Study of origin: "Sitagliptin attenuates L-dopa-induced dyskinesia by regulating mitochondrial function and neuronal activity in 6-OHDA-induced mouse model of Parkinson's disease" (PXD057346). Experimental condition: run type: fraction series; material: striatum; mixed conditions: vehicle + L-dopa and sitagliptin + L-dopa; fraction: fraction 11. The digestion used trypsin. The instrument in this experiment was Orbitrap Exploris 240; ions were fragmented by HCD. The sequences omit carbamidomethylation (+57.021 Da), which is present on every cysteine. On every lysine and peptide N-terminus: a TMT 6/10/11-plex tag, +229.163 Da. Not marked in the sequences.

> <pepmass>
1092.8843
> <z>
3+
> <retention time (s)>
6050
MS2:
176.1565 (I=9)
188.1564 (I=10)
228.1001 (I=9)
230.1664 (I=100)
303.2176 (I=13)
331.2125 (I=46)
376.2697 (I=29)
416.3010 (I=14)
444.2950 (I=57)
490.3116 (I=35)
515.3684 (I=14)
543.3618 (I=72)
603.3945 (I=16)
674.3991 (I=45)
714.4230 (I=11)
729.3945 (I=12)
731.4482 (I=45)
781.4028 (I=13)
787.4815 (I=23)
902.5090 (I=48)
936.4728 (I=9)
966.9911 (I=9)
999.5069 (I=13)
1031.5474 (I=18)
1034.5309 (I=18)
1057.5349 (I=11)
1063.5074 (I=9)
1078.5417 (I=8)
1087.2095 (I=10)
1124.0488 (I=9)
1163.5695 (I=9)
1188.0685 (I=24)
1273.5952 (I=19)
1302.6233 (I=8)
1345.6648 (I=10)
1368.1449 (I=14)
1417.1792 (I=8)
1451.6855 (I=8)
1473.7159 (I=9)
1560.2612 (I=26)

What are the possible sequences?
1) TLVMLDEQGEQLERIEEGMDQINK (confidence 0.99)

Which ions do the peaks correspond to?
376.2697 is y1, 490.3116 is y2, 603.3945 is y3, 731.4482 is y4, 1034.5309 is y7, 1163.5695 is y8, 781.4028 is y11++, 1188.0685 is y18++, 1417.1792 is y22++, 1473.7159 is y23++, 331.2125 is b1, 444.2950 is b2, 543.3618 is b3, 674.3991 is b4, 787.4815 is b5, 902.5090 is b6, 1031.5474 is b7, 1345.6648 is b10, 936.4728 is b14++, 1057.5349 is b16++, 1273.5952 is b20++, 714.4230 is y4-NH3, 303.2176 is a1, 416.3010 is a2, 515.3684 is a3, 1087.2095 is precursor-NH3+++, 230.1664 is intact tag